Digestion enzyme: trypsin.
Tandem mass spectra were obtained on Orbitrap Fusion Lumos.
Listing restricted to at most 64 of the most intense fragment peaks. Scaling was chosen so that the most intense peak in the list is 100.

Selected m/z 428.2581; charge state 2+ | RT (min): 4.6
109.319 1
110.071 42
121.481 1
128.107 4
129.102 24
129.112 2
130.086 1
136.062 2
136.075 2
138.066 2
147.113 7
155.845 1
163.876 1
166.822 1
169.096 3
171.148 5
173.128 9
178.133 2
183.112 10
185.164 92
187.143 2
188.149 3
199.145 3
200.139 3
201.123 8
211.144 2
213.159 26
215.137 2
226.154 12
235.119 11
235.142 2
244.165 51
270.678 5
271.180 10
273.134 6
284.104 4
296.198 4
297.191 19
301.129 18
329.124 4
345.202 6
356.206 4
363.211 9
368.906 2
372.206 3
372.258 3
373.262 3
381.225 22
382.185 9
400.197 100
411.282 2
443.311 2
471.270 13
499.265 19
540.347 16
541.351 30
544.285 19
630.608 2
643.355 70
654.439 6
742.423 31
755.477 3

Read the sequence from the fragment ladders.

The precursor is at m/z 428.2581, its charge is 2+, and its neutral mass is 854.502 Da.

From the C-terminus, the y series, with water plus one proton (19.018) as its origin:
y1 147.113: +128.095 = K
y2 244.165: +97.052 = P
y3 381.225: +137.060 = H
y4 544.285: +163.060 = Y
y5 643.355: +99.070 = V
y6 742.423: +99.068 = V
MH+ exceeds the last y ion by 113.09, corresponding to L/I

Matched to IVVYHPK, 854.501 Da calc. Caveat: nothing in these steps tells L from I.

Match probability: 99%
Fragment ions:
mz,ion
110.071,H immonium
129.102,y1-H2O
130.086,y1-NH3
136.075,Y immonium
147.113,y1
171.148,int. VV-CO
185.164,a2
199.145,int. VV
213.159,b2
226.154,y2-H2O
235.119,int. HP
244.165,y2
273.134,int. YH-CO
301.129,int. YH
363.211,y3-H2O
381.225,y3
400.197,int. VYH
499.265,int. VVYH
544.285,y4
643.355,y5
742.423,y6